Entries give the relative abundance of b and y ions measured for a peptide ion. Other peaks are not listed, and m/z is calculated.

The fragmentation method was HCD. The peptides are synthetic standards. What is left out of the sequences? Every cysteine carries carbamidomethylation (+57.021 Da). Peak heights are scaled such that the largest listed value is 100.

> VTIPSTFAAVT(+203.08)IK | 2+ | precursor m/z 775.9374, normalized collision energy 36
[147.113 18] "y1"
[201.123 100] "b2"
[260.197 17] "y2"
[314.207 2] "b3"
[564.324 4] "y3"
[734.429 2] "y5"
[746.408 3] "b7"
[805.467 2] "y6"
[817.445 2] "b8"
[888.483 21] "b9"
[987.551 3] "b10"
[1237.667 4] "y10"

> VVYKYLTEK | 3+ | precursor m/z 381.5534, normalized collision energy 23
[147.113 6] "y1"
[199.144 13] "b2"
[276.155 3] "y2"
[377.203 11] "y3"
[391.226 13] "y6^2"
[472.758 100] "y7^2"
[490.287 8] "y4"
[522.292 59] "y8^2"
[653.350 40] "y5"
[781.445 17] "y6"
[944.509 4] "y7"

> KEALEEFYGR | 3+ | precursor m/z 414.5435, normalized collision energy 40
[175.119 44] "y1"
[198.106 2] "y3^2"
[232.140 64] "y2"
[258.145 17] "b2"
[271.640 1] "y4^2"
[329.182 21] "b3"
[395.204 100] "y3"
[442.266 17] "b4"
[542.272 43] "y4"
[571.309 8] "b5"
[671.315 12] "y5"
[700.351 5] "b6"

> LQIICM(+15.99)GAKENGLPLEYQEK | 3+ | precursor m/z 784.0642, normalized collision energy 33
[147.113 12] "y1"
[242.150 100] "b2"
[276.155 12] "y2"
[355.234 31] "b3"
[404.214 12] "y3"
[453.732 19] "y7^2"
[567.277 25] "y4"
[696.320 19] "y5"
[775.384 19] "b6"
[809.404 12] "y6"
[906.457 94] "y7"
[941.937 12] "y16^2"
[998.479 12] "y17^2"
[1055.021 12] "y18^2"
[1076.562 6] "y9"
[1190.605 6] "y10"
[1319.648 6] "y11"

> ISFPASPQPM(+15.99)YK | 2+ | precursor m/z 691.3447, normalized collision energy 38
[147.113 7] "y1"
[201.123 13] "b2"
[310.176 14] "y2"
[390.191 5] "y6^2"
[433.707 2] "y7^2"
[457.212 5] "y3"
[517.752 5] "y9^2"
[554.264 100] "y4"
[682.323 3] "y5"
[779.376 34] "y6"
[866.408 17] "y7"
[937.445 12] "y8"
[1034.498 12] "y9"

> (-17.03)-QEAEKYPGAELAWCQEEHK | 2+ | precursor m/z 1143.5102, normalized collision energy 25
[284.172 17] "y2"
[413.214 4] "y3"
[441.162 11] "b4"
[569.257 19] "b5"
[670.315 4] "y5"
[732.320 100] "b6"
[777.854 4] "y13^2"
[830.346 13] "y6"
[859.386 14] "y14^2"
[923.433 16] "y15^2"
[957.431 4] "b9"
[987.954 5] "y16^2"
[1016.425 19] "y7"
[1023.473 6] "y17^2"
[1070.458 24] "b18^2"
[1086.474 10] "b10"
[1087.463 20] "y8"
[1199.558 9] "b11"
[1200.547 14] "y9"
[1270.595 9] "b12"
[1329.589 10] "y10"
[1400.626 6] "y11"
[1456.674 8] "b13"
[1457.648 7] "y12"
[1554.701 98] "y13"
[1717.764 17] "y14"

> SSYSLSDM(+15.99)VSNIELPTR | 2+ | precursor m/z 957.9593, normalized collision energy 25
[175.119 3] "y1"
[276.167 1] "y2"
[338.135 3] "b3"
[373.219 100] "y3"
[425.167 8] "b4"
[486.303 28] "y4"
[538.251 5] "b5"
[615.346 31] "y5"
[625.283 3] "b6"
[689.338 1] "y12^2"
[728.430 11] "y6"
[740.310 3] "b7"
[745.880 4] "y13^2"
[789.396 6] "y14^2"
[842.473 11] "y7"
[870.927 7] "y15^2"
[887.345 6] "b8"
[929.505 41] "y8"
[986.414 9] "b9"
[1028.573 13] "y9"
[1073.446 2] "b10"
[1175.609 9] "y10"
[1187.489 3] "b11"
[1290.636 14] "y11"
[1300.573 10] "b12"
[1377.668 33] "y12"
[1429.615 6] "b13"
[1490.752 4] "y13"
[1542.699 10] "b14"
[1577.784 2] "y14"

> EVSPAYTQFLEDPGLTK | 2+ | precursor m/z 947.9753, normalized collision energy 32
[147.113 3] "y1"
[229.118 6] "b2"
[248.160 11] "y2"
[316.150 3] "b3"
[361.245 2] "y3"
[418.266 3] "y4"
[484.240 4] "b5"
[515.319 100] "y5"
[630.346 9] "y6"
[647.304 2] "b6"
[759.388 7] "y7"
[790.404 5] "y14^2"
[833.920 1] "y15^2"
[872.472 8] "y8"
[1019.541 11] "y9"
[1147.599 5] "y10"
[1248.647 12] "y11"
[1411.710 5] "y12"
[1482.747 2] "y13"
[1579.800 3] "y14"